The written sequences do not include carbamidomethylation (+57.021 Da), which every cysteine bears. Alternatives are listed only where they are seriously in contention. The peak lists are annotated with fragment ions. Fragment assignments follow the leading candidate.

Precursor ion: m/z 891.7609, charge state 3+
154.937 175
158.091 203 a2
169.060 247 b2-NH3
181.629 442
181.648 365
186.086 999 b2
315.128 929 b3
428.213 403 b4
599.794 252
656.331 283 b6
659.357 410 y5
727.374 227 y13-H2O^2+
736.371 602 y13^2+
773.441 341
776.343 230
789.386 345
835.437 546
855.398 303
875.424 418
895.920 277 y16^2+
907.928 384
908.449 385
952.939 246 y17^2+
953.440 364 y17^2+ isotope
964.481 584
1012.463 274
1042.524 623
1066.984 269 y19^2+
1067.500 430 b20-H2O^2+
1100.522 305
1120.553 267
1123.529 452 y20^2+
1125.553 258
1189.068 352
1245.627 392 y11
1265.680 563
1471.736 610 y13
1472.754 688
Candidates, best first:
1) NAELLDINGM(ox)DPETGDTVLHEFVK (strong, 90%)
Modified residues: oxidation on M10
Mass error: -1.2 ppm
Matched intensity: 48%
Cleavages seen: 10 of 23
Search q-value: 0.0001

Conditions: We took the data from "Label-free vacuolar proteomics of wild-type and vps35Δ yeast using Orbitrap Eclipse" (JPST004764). Sample source (organism): Saccharomyces cerevisiae. Sample conditions: strain: BY4741; material: isolated vacuoles; genotype: vps35 deletion; time: stationary phase. Proteins were subjected to digestion with trypsin. Recorded with HCD fragmentation (instrument: Orbitrap Eclipse).